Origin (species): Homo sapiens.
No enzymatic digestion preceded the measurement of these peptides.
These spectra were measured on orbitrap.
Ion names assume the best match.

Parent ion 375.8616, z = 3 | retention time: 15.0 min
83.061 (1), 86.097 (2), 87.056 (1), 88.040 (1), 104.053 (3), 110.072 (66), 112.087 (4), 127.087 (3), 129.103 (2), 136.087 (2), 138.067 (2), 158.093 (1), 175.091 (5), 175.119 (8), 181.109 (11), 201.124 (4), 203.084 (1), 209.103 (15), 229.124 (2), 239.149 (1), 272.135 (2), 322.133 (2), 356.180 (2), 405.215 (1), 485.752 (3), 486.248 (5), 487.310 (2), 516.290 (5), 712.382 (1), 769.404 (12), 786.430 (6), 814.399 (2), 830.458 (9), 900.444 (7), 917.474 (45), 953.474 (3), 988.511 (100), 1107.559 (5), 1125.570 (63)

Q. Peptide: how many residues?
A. Its length is 11 residues.

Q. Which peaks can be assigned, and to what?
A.
- Imm-L/I, 86.097
- Imm-N, 87.056
- Imm-M, 104.053
- Imm-H, 110.072
- Imm-R-NH3, 112.087
- y(1)-NH3, 158.093
- int. AM-CO, 175.091
- y(1), 175.119
- a(2), 181.109
- int. AM, 203.084
- b(2), 209.103
- y(2)-NH3, 272.135
- b(3)-H2O, 322.133
- y(10)-NH3++, 486.248
- y(5), 516.290
- y(7)-NH3, 712.382
- y(8)-NH3, 769.404
- y(8), 786.430
- y(9)-NH3, 900.444
- y(9), 917.474
- y(10), 988.511
- parent, 1125.570

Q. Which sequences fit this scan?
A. HAMGGRGGINR
Certainty: 99%